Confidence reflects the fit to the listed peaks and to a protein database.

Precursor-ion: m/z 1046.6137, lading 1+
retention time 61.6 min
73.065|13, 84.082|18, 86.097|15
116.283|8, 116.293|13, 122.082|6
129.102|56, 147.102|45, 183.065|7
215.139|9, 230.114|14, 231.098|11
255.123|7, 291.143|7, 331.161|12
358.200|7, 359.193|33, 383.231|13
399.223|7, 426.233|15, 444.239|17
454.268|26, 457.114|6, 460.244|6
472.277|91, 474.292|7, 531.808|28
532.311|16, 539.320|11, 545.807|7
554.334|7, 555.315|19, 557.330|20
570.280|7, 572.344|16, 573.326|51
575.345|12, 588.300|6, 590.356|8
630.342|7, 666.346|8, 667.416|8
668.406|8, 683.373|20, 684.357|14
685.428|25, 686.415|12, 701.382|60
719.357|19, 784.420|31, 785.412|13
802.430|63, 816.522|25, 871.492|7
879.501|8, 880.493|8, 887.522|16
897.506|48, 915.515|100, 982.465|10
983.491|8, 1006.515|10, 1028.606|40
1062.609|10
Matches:
#1 TEKITQTLL	very strong, 99%
Mods: none; Chemical formula: C46H83N11O16; Calculated monoisotopic mass: 1045.6019 Da; Error: +4.3 ppm; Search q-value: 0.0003; Residues whose order the peaks leave open: T1-E2
Fragment assignments: 84.082 -> immonium K-NH3, 86.097 -> immonium L/I, 215.139 -> int. IT, 230.114 -> int. TQ, 231.098 -> b2, 331.161 -> int. TQT, 359.193 -> b3, 454.268 -> b4-H2O, 472.277 -> b4, 474.292 -> y4, 555.315 -> b5-H2O, 557.330 -> y5-H2O, 573.326 -> b5, 575.345 -> y5, 683.373 -> b6-H2O, 684.357 -> b6-NH3, 701.382 -> b6, 784.420 -> b7-H2O, 785.412 -> b7-NH3, 802.430 -> b7, 816.522 -> y7, 887.522 -> a8, 897.506 -> b8-H2O, 915.515 -> b8, 1028.606 -> precursor-H2O

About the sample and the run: Sampled organism(s): Homo sapiens. The study asks how the aminopeptidase ERAP2 shapes the peptide repertoire presented by HLA-B*40:02, an MHC class I allele linked to ankylosing spondylitis. HLA-B*40:02-bound peptides from wild-type and CRISPR ERAP2-knockout C1R-B*40:02 transfectant cells were compared by label-free quantitative LC-MS/MS, with three independent preparations per cell line. Sample conditions: strain: HMy2.C1R transfected with HLA-B*40:02; material: B lymphoblastoid cells; extract: HLA class I-bound peptides (W6/32 immunoaffinity, acid elution). Digestion: none; peptides measured without protease treatment. Fragmentation was carried out by HCD, with Q Exactive as the instrument.